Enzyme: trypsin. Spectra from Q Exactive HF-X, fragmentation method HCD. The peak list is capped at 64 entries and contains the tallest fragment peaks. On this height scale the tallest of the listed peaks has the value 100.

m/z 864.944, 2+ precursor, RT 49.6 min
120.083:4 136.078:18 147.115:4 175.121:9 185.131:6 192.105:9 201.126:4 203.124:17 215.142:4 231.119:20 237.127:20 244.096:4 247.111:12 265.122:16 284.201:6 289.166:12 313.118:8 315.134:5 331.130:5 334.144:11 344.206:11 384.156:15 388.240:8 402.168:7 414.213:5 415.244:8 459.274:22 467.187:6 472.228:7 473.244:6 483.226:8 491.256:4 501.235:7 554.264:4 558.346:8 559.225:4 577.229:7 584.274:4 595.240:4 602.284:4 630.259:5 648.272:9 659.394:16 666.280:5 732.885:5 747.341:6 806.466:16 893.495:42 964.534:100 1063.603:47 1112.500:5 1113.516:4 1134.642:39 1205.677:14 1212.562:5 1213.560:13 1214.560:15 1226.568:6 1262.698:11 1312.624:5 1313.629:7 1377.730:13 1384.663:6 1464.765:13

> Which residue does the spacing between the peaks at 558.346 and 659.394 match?
The residue matching the gap of 101.048 is threonine (T), residue mass 101.048.

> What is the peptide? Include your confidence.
{"YTSN[Deamidated]GAAVASFTVAVNR": "99%"}

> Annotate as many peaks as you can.
175.121 (y1), 289.166 (y2), 459.274 (y4), 558.346 (y5), 659.394 (y6), 806.466 (y7), 893.495 (y8), 964.534 (y9), 1063.603 (y10), 1134.642 (y11), 1205.677 (y12), 1262.698 (y13), 1377.730 (y14), 1464.765 (y15), 732.885 (y15²⁺), 265.122 (b2), 467.187 (b4), 595.240 (b6), 666.280 (b7), 247.111 (b2-H2O), 334.144 (b3-H2O), 577.229 (b6-H2O), 648.272 (b7-H2O), 747.341 (b8-H2O), 237.127 (a2), 201.126 (int TV), 244.096 (int N[Deamidated]GA), 315.134 (int N[Deamidated]GAA), 331.130 (int SN[Deamidated]GA), 120.083 (imm(F)), 136.078 (imm(Y))

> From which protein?
Single-stranded DNA-binding protein (ssb, A0A2R8A455, Carnobacterium divergens), residues 19 to 35.

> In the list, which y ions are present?
y1, y2, y4, y5, y6, y7, y8, y9, y10, y11, y12, y13, y14 and y15.

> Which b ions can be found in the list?
b2, b4, b6 and b7.